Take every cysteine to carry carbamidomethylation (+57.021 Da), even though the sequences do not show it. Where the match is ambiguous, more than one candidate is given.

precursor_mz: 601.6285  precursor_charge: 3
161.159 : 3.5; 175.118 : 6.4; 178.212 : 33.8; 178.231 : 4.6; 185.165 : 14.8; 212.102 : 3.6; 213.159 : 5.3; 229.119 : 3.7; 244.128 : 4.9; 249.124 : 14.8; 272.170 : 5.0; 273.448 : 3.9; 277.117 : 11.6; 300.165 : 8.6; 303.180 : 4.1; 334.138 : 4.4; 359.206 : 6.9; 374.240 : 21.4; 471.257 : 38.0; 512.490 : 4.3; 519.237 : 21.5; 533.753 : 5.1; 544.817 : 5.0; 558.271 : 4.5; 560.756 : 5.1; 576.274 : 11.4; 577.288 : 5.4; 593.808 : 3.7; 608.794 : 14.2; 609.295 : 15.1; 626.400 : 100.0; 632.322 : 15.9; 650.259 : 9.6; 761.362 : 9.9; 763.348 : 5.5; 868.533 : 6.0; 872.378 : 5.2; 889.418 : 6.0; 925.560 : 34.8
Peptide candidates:
1. LPSK[+114.0429]ADTSQEICSPR - secure, 99%
Formula: C73H123N23O28S | Precursor mass error: +0.4 ppm | Explained intensity: 17% | Bond coverage: 7 of 14 | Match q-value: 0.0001 | Taxon: Homo sapiens | Order not fixed by the main ion series: L1-S8
Fragment matches:
519.237 y4
632.322 y5
761.362 y6
359.206 y3
175.118 y1
889.418 y7
577.288 b10-H2O++
872.378 y7-NH3
272.170 y2

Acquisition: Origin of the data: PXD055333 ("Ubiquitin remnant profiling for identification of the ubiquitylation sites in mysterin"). Taxonomy: Homo sapiens. Conditions of this sample: strain: HEK293T; material: cells; genotype: mysterin wild type overexpression; extract: K-ε-GG ubiquitin remnant peptide enrichment. Protease: trypsin. The fragmentation method was HCD, and the measurements were made on Orbitrap Fusion Lumos.